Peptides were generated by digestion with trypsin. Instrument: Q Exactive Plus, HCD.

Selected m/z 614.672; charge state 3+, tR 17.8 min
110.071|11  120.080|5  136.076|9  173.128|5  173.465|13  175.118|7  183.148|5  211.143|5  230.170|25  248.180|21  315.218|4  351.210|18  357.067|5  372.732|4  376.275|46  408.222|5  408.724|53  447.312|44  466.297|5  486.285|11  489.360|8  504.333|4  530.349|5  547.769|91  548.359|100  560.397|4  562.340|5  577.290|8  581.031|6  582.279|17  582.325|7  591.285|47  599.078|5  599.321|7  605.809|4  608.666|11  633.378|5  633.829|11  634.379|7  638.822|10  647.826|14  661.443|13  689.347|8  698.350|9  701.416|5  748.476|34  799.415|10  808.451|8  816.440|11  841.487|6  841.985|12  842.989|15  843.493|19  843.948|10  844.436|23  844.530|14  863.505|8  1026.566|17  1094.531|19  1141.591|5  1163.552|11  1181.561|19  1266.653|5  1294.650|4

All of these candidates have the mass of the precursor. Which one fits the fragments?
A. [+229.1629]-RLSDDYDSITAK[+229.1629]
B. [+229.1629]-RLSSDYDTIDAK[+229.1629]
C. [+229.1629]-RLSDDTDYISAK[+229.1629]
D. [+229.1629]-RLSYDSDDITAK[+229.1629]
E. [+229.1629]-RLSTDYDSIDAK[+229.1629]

Chosen: A ([+229.1629]-RLSDDYDSITAK[+229.1629]). Counting the matched b and y ions gives 19 for A, 4 for B, 9 for C, 9 for D and 4 for E.

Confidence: 0.99
Fragment assignments:
136.08,imm(Y)
230.17,whole tag
351.21,b(4)++
376.28,y(1)+
408.72,b(5)++
447.31,y(2)+
530.35,y(3)-H2O+
547.77,b(7)++
548.36,y(3)+
582.28,b(8)-H2O++
591.29,b(8)++
608.67,parent-H2O+++
638.82,b(9)-H2O++
647.83,b(9)++
661.44,y(4)+
689.35,b(10)-H2O++
698.35,b(10)++
701.42,b(4)+
748.48,y(5)+
799.42,b(5)-NH3+
816.44,b(5)+
863.51,y(6)+
1026.57,y(7)+
1094.53,b(7)+
1141.59,y(8)+
1163.55,b(8)-H2O+
1181.56,b(8)+
1266.65,a(9)+
1294.65,b(9)+